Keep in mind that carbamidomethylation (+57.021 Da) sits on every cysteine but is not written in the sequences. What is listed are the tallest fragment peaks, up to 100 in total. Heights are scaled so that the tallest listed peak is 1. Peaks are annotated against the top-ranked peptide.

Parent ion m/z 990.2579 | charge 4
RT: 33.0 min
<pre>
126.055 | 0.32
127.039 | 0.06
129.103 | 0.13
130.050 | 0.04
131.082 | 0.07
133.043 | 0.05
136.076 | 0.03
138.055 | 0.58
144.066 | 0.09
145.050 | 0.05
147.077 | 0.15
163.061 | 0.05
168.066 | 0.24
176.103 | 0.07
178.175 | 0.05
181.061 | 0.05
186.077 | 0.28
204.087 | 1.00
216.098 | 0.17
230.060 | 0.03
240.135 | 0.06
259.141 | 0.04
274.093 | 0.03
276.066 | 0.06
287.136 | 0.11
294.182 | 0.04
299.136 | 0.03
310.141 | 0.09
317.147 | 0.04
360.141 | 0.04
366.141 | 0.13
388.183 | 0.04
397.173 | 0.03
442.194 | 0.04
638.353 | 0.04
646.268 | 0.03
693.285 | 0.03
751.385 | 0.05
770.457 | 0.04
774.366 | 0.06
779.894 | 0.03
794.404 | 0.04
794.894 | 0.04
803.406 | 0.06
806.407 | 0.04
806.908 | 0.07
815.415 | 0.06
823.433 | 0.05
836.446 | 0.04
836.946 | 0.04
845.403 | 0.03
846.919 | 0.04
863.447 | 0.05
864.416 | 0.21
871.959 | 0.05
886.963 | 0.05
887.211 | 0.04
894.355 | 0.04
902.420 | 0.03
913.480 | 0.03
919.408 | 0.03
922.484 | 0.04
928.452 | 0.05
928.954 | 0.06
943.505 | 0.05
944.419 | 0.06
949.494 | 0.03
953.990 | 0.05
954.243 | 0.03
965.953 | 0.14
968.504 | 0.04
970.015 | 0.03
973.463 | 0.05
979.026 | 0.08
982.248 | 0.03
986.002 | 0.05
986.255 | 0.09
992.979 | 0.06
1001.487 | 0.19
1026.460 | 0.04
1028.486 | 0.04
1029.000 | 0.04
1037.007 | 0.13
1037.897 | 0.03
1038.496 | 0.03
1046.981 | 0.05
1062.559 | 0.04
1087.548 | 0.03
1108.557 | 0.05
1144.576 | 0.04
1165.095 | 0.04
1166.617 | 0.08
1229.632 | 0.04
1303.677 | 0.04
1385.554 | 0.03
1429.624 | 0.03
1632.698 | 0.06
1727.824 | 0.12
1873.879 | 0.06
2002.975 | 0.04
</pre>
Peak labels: y14(2+) at 779.894 | y16(2+) at 886.963 | y17(2+) at 943.505 | y18(2+) at 979.026 | y34(4+) at 968.504 | b2 at 216.098 | b15 at 1727.824 | b15(2+) at 864.416 | b17(2+) at 1001.487 | b18(2+) at 1037.007 | b24(3+) at 913.480 | y1-H2O at 129.103 | y18-H2O(2+) at 970.015 | b7-H2O at 774.366 | b7-NH3(2+) at 388.183 | b18-NH3(2+) at 1028.486 | prec-NH3(4+) at 986.002 | imm Y at 136.076 | prec-NH3(4+) isotope at 986.255
Best match: SQKATEFIDYSIEQSHHAILTPLQTHLTMKGSSMK 60%

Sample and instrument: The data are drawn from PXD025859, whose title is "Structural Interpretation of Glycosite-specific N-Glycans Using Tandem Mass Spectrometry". Sample details: organism: Mus musculus; material: brain; treatment: untreated; extract: MAX glycopeptide enrichment. The peptides come from proteins digested with trypsin. Fragmentation: HCD; instrument: Orbitrap Fusion Lumos.